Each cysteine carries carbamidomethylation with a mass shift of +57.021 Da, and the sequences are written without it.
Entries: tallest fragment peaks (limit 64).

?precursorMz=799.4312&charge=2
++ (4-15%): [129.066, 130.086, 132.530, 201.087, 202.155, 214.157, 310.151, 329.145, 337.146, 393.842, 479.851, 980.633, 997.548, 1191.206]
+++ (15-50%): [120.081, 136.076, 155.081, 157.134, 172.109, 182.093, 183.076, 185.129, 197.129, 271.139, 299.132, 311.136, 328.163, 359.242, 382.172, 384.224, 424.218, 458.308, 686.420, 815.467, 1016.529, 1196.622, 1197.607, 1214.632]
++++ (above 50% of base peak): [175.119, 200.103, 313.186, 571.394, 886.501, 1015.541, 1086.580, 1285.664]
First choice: IAQAQAEAEDIVALR
Certainty: 99%
Modifications: none; Calculated monoisotopic mass: 1596.8471 Da; Intensity explained: 78%; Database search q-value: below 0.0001; Protein match: Signal recognition particle receptor FtsY (ftsY, B4EX04); Protein positions: 277-291; Organism: Proteus mirabilis; Measured neutral mass: 1596.848 Da
Fragment ions: 157.134 -> a2; 172.109 -> AQ-CO internal; 175.119 -> y1; 183.076 -> AE-H2O internal; 185.129 -> b2; 200.103 -> AQ internal; 201.087 -> AE internal; 271.139 -> AQA internal; 311.136 -> QAE-H2O internal; 313.186 -> b3; 328.163 -> QAQ internal; 329.145 -> QAE internal; 359.242 -> y3; 384.224 -> b4; 458.308 -> y4; 571.394 -> y5; 686.420 -> y6; 815.467 -> y7; 886.501 -> y8; 1015.541 -> y9; 1086.580 -> y10; 1196.622 -> y11-H2O; 1197.607 -> y11-NH3; 1214.632 -> y11; 1285.664 -> y12

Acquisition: The study covers Candida albicans and Proteus mirabilis HI4320. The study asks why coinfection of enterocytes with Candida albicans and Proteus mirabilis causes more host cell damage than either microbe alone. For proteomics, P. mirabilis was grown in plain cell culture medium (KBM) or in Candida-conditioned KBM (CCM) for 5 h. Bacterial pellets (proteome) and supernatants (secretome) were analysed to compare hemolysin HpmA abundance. The sample: strain: HI4320; medium: KBM cell culture medium; treatment: none (unconditioned medium); time: 5 h. Proteins were digested with trypsin. Instrument: Q Exactive HF.